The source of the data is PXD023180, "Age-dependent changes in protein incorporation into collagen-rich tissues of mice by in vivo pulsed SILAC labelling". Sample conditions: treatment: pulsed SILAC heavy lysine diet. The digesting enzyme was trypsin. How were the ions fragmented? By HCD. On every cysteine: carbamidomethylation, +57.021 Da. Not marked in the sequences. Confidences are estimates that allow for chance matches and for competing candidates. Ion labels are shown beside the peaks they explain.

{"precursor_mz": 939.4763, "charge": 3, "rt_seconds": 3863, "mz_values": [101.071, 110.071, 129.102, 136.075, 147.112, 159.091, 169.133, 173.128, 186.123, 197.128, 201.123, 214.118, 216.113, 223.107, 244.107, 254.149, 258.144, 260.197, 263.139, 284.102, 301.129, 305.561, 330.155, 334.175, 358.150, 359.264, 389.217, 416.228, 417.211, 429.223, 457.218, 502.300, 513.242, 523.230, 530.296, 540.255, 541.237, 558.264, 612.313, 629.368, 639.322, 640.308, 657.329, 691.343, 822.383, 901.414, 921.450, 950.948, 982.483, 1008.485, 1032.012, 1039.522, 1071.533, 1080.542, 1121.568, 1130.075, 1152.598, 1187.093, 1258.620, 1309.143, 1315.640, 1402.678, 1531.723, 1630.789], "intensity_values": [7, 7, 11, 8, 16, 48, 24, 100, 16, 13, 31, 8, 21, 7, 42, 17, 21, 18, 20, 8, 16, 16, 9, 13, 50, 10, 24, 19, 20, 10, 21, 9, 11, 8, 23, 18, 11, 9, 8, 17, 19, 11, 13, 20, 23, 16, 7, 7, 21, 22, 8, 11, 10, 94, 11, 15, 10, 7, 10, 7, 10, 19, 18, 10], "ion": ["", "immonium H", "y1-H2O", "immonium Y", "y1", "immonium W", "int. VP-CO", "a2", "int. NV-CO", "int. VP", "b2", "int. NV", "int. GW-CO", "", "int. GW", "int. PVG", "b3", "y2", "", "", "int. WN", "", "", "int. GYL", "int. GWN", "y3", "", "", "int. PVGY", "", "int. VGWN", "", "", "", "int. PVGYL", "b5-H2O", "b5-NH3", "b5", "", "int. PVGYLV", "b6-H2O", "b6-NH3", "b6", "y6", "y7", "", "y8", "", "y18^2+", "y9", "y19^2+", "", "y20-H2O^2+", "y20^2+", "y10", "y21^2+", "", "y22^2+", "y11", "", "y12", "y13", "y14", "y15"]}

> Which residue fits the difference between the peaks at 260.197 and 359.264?
Measured gap 99.067 versus residue mass 99.068: a match to valine (V).

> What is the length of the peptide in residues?
Its length is 26 residues.

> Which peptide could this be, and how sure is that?
TVGWNVPVGYLVESGHLSVMGCDVLK
Est. probability: 99%

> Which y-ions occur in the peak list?
y1, y2, y3, y6, y7, y8, y9, y10, y11, y12, y13, y14, y15, y18, y19, y20, y21 and y22.